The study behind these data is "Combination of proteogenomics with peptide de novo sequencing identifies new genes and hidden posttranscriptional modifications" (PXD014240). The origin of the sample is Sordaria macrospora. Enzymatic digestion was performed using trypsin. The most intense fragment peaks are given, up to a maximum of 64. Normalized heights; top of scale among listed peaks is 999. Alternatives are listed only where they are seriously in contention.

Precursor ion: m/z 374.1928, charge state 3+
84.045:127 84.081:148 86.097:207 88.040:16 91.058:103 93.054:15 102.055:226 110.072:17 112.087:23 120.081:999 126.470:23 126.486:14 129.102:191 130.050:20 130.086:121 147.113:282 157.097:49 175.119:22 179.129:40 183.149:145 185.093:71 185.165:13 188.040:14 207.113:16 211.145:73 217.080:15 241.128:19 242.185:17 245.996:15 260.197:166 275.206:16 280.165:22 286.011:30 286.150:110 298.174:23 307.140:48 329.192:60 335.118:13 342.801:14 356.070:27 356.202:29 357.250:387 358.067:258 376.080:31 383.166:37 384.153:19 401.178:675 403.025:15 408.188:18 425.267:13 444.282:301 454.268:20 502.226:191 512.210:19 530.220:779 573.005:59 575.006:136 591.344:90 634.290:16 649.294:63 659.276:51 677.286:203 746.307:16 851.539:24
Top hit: REDEFSPLK (99%)
Calculated monoisotopic mass: 1119.5560 Da | Error: +0.5 ppm | Backbone bonds with an ion: 7 of 8 | Source protein: UDP-N-acetylglucosamine diphosphorylase (SMACR_12608, A0A8S9A7S6) | Residues: 412-420 | Species: Sordaria macrospora | Measured neutral mass: 1119.557 Da | Stretches of unproven order: R1-E2
Peak identities: Imm-E-H2O (84.045), Imm-K-NH3 (84.081), Imm-L/I (86.097), Imm-D (88.040), Imm-E (102.055), Imm-R-NH3 (112.087), Imm-F (120.081), y1-H2O (129.102), y1-NH3 (130.086), y1 (147.113), internal SP-CO (157.097), y3++ (179.129), internal PL-CO (183.149), internal SP (185.093), internal PL (211.145), y2-H2O (242.185), y2 (260.197), internal SPL-H2O (280.165), b2 (286.150), internal SPL (298.174), y3 (357.250), b3-H2O (383.166), b3-NH3 (384.153), b3 (401.178), y4 (444.282), a4 (502.226), b4-H2O (512.210), b4 (530.220), y5 (591.344), a5 (649.294), b5-H2O (659.276), b5 (677.286), b6-H2O (746.307)